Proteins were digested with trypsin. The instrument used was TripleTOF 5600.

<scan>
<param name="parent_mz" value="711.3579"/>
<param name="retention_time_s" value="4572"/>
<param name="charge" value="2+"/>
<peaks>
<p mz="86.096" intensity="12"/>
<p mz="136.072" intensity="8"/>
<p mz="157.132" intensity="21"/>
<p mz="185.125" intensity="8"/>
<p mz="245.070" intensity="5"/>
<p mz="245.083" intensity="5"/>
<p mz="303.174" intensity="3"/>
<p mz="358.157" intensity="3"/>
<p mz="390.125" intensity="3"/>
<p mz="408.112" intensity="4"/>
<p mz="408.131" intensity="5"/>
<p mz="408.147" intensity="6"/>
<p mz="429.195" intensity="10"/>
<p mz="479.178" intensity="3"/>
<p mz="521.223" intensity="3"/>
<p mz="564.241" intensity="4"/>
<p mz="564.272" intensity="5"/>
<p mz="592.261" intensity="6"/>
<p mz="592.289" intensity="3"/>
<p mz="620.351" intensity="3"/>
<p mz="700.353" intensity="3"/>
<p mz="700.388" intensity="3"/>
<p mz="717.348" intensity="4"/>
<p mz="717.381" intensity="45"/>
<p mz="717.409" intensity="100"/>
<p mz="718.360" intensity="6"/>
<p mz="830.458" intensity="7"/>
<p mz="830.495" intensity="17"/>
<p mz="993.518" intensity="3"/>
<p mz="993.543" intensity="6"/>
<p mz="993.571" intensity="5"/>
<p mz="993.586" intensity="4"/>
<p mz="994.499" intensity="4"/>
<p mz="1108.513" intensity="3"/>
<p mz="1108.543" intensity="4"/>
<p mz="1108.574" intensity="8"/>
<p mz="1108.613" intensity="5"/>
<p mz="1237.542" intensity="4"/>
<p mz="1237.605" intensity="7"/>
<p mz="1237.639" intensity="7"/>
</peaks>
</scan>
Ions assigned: y5 = 620.351 | y6 = 717.409 | y7 = 830.495 | y8 = 993.543 | y9 = 1108.574 | y10 = 1237.605 | b2 = 185.125 | b4 = 429.195 | b5 = 592.261 | y6-NH3 = 700.388 | a2 = 157.132 | a5 = 564.272 | int IED = 358.157 | int IEDY = 521.223 | imm L/I = 86.096
Peptide: AIEDYIPFANLR
Conf.: firm, 99%
Error: -23.8 ppm | Share of listed intensity explained: 58% | Bonds covered: 6 of 11 | Taxon: Limosilactobacillus reuteri | Measured neutral mass: 1420.701 Da